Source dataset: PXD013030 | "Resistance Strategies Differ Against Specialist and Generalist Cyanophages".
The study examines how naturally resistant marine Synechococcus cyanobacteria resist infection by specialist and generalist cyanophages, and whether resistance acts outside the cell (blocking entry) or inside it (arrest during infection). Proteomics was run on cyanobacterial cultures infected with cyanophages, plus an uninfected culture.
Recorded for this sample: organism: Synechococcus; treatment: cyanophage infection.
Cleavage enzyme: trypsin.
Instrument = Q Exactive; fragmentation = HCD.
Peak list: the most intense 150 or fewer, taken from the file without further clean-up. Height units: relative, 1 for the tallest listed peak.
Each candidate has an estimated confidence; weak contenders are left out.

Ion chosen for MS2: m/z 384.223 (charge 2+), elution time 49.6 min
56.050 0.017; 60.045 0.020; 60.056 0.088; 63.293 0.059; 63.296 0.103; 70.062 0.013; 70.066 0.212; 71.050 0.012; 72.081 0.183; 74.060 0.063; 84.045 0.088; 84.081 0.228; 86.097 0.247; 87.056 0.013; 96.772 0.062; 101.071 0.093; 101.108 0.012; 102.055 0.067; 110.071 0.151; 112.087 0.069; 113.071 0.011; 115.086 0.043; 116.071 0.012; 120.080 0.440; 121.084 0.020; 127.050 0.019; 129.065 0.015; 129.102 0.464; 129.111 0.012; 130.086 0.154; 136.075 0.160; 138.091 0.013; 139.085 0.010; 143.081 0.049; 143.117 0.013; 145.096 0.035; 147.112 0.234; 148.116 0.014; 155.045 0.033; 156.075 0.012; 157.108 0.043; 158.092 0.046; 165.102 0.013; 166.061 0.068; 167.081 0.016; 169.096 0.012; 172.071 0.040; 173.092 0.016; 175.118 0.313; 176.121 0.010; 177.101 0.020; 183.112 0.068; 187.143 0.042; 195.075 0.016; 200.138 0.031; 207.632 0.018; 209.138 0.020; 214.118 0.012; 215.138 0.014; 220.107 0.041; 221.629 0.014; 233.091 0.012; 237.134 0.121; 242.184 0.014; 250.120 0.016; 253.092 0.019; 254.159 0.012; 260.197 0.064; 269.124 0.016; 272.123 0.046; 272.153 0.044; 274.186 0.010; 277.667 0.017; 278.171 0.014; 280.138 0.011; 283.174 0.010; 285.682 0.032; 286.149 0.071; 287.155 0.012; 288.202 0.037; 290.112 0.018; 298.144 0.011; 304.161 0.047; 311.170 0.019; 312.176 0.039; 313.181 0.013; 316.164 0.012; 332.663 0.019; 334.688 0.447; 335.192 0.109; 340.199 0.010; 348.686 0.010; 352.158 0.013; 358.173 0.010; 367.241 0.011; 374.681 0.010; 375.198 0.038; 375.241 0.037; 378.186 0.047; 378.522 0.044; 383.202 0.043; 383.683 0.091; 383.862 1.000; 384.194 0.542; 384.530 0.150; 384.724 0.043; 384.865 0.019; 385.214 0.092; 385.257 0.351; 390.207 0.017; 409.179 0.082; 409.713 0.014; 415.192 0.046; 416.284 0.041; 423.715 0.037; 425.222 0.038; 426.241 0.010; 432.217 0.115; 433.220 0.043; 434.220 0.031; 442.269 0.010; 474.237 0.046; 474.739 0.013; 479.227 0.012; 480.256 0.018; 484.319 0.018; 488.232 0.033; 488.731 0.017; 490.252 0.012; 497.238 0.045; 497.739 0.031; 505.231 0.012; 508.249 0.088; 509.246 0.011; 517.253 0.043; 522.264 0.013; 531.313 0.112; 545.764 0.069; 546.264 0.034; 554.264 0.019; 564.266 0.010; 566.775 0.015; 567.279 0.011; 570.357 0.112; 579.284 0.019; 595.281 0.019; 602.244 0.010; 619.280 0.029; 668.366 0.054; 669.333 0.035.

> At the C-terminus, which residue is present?
It is lysine (K).

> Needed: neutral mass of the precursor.
766.431 Da, where the mass equals 2 times (m/z − 1.00728).

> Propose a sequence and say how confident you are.
1) VHN(deam)GVIK: confident

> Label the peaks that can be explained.
147.112 y1, 260.197 y2, 416.284 y4, 531.313 y5, 668.366 y6, 334.688 y6^2, 237.134 b2, 352.158 b3, 409.179 b4, 508.249 b5, 311.170 b6^2, 129.102 y1-H2O, 130.086 y1-NH3, 242.184 y2-H2O, 209.138 a2, 480.256 a5, 272.123 N(deam)GV internal, 72.081 V immonium, 84.081 K-NH3 immonium, 86.097 L/I immonium, 101.108 K immonium, 110.071 H immonium, 148.116 y1 13C, 335.192 y6^2 13C

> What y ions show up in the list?
y1, y2, y4, y5 and y6.